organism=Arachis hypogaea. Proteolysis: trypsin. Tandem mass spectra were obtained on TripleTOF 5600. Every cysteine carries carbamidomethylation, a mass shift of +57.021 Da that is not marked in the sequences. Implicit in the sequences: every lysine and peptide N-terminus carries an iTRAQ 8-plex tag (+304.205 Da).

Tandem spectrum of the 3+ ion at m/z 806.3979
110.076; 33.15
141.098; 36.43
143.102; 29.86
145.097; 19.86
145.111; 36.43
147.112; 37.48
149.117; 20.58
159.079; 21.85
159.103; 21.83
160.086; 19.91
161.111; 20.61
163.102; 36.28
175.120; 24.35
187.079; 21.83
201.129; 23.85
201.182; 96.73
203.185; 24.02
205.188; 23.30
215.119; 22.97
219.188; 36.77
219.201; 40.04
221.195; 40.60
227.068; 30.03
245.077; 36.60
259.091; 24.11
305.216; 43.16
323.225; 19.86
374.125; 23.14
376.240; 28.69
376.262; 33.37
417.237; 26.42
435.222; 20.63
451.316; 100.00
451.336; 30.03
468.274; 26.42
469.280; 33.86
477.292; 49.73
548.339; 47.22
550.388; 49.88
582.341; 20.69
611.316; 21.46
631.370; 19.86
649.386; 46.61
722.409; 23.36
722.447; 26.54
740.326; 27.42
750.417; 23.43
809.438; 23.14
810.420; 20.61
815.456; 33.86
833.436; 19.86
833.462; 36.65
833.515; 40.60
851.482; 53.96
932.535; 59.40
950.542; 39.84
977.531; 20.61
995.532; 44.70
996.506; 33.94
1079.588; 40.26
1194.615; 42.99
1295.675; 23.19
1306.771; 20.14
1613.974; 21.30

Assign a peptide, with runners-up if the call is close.
ATATTTVEDEVGESGDVK
P(correct): 0.99

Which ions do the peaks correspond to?
305.216 tag ion; 374.125 EDE internal; 376.240 b1; 451.316 y1; 477.292 b2; 548.339 b3; 550.388 y2; 631.370 b4-H2O; 649.386 b4; 722.447 y4; 750.417 b5; 809.438 y5; 833.462 b6-H2O; 851.482 b6; 932.535 b7-H2O; 950.542 b7; 977.531 y7-H2O; 995.532 y7; 1079.588 b8; 1194.615 b9

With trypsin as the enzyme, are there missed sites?
No site was missed.